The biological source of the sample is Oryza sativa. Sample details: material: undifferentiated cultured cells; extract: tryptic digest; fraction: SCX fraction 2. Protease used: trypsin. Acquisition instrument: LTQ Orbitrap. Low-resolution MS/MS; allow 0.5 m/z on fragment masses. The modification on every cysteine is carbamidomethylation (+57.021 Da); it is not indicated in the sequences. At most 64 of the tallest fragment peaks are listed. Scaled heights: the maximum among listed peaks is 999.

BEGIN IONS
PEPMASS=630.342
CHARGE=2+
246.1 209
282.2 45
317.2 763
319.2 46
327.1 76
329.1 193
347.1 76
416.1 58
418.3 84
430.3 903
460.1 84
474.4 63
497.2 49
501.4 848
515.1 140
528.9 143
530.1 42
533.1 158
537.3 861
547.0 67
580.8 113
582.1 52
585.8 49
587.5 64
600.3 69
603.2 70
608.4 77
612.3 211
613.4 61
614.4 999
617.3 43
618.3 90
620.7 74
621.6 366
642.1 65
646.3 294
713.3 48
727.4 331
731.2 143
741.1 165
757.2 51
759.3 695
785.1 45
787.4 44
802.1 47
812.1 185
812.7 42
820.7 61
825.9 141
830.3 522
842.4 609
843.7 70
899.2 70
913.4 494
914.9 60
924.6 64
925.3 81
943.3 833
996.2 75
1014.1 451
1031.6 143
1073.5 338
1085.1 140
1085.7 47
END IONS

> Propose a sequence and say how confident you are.
VSCADILALAAR [probable, 95%]

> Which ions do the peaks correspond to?
246.1: y2
317.2: y3
319.2: a3
329.1: b3-H2O
347.1: b3
418.3: b4
430.3: y4
501.4: y5
515.1: b5-H2O
533.1: b5
537.3: y10++
580.8: y11++
614.4: y6
618.3: a6
621.6: precursor-H2O++
646.3: b6
727.4: y7
741.1: b7-H2O
759.3: b7
830.3: b8
842.4: y8
913.4: y9
925.3: b9-H2O
943.3: b9
1073.5: y10